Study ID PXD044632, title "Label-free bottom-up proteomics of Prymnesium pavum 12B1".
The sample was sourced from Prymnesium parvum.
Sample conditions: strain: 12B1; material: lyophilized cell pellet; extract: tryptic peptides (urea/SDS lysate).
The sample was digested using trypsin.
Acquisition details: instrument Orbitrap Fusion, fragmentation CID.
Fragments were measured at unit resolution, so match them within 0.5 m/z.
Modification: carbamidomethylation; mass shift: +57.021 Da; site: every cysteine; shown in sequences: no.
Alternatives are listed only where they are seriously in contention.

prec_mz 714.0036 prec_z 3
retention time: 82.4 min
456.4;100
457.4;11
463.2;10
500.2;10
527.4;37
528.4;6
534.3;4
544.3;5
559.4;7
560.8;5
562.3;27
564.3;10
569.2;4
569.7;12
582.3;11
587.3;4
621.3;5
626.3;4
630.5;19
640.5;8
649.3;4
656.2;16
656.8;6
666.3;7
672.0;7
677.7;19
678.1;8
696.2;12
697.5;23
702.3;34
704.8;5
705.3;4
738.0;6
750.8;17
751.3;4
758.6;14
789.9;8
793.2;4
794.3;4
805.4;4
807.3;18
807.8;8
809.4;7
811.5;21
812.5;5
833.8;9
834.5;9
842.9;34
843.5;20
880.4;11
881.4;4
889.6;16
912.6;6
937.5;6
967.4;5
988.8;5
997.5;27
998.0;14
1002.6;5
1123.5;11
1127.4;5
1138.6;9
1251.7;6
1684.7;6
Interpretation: TM[Oxidation]DVVSCASCTTNGLAPLVK
Confidence: firm
Alternatives: none
Formula: C87H150N24O32S3 | Theoretical neutral mass: 2139.0010 Da | Precursor mass error: -5.6 ppm | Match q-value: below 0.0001 | Precursor neutral mass: 2138.989 Da
Fragment ions:
m/z 456.4: y4
m/z 527.4: y5
m/z 842.9: b16++
m/z 997.5: b19++
m/z 562.3: b5
m/z 697.5: y7
m/z 811.5: y8
m/z 807.3: b15++
m/z 750.8: b14++
m/z 656.2: b12-H2O++
m/z 880.4: b8
m/z 457.4: y4 M+1
m/z 463.2: b4
m/z 564.3: b10++
m/z 833.8: b16-H2O++
m/z 640.5: y6
m/z 789.9: y15++
m/z 809.4: b7
m/z 666.3: y13++
m/z 528.4: y5 M+1
m/z 912.6: y9
m/z 1684.7: b16
m/z 937.5: y18-H2O++
m/z 967.4: b9
m/z 621.3: a6
m/z 544.3: b5-H2O
m/z 1127.4: b10
m/z 812.5: y8 M+1
m/z 881.4: b8 M+1
m/z 587.3: y11++
m/z 649.3: b6
m/z 534.3: a5